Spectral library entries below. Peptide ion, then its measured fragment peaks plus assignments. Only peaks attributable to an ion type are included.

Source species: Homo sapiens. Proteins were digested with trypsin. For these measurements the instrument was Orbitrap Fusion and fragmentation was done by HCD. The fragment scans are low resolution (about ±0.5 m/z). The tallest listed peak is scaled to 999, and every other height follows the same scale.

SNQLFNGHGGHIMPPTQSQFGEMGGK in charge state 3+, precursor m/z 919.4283
(129.2 122)(y1-H2O+) (202.1 79)(b2+) (261.2 73)(y3+)
(313.1 65)(b3-NH3+) (330.2 130)(b3+) (392.2 83)(y4+)
(443.3 80)(b4+) (575.5 408)(b11++) (682.6 999)(y13++)
(725.4 75)(y7+) (804.5 108)(y15++) (901.7 137)(y17++)
(913.5 125)(p-H2O+++) (1027.3 69)(y20++) (1149.6 152)(b11+)
(1150.7 121)(b11+ isotope) (1157.9 108)(y22++) (1169.6 70)(y11+)
(1262.6 96)(b12+) (1263.6 77)(b12+ isotope) (1266.7 116)(y12+)
(1363.7 374)(y13+) (1364.7 309)(y13+ isotope) (1393.7 125)(b13+)
P(correct): 99%